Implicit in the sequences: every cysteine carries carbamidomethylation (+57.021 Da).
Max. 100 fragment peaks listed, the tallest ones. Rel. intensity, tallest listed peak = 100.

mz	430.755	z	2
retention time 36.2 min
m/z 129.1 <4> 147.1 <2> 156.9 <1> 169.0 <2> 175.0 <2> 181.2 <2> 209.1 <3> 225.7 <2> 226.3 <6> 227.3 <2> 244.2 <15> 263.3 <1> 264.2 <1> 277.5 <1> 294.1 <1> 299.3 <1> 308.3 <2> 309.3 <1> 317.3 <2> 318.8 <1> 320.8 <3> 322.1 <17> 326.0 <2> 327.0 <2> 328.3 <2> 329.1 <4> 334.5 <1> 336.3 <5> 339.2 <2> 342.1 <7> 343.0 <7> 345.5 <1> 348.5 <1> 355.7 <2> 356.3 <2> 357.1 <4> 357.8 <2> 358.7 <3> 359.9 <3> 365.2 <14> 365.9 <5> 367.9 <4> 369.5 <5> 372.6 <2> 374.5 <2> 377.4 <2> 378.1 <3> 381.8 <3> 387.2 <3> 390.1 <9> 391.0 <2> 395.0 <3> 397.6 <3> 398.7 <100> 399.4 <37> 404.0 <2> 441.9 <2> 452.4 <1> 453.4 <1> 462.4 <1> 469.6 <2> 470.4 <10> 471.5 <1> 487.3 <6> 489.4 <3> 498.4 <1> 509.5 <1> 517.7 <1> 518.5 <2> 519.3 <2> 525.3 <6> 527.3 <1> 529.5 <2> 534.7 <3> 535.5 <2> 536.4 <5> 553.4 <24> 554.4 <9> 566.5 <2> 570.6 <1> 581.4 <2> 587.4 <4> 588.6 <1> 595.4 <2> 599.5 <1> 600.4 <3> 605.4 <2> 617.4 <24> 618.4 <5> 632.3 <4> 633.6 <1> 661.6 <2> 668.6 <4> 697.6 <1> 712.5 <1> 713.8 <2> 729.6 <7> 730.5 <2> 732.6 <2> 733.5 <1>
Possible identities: {"KM[+15.9949]GGKVPK": "80%", "RVTIM[+15.9949]PK": "10%"}
Interpreted peaks (top candidate): 617.4 (b6), 244.2 (y2), 390.1 (b4), 618.4 (b6 isotope), 129.1 (y1-H2O), 391.0 (b4 isotope)

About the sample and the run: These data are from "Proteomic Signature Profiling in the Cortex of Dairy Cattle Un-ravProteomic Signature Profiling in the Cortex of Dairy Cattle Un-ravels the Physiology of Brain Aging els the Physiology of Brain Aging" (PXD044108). The analysed material came from Bos taurus. Recorded for this sample: material: brain cortex; health: healthy; treatment: aged (16-24 years). Proteins were proteolysed with trypsin. Tandem mass spectra were obtained on LTQ Orbitrap by means of CID fragmentation. Fragments were measured at unit resolution, so match them within 0.5 m/z.